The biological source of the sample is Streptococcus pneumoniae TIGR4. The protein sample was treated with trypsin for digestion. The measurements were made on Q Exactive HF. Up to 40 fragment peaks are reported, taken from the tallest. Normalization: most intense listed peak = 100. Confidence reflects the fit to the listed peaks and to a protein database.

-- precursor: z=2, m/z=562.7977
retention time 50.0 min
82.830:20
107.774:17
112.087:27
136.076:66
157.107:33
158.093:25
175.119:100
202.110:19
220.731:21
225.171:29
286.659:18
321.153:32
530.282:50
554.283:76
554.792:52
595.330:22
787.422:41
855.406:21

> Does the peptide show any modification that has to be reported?
No reportable modification.

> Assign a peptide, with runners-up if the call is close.
RLMEIGSYR, 99%

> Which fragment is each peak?
112.087 (imm(R-NH3)) | 136.076 (imm(Y)) | 158.093 (y1-NH3) | 175.119 (y1) | 321.153 (y2-NH3) | 530.282 (b4) | 554.283 (prec-NH3²⁺) | 595.330 (y5) | 787.422 (b7) | 855.406 (y7)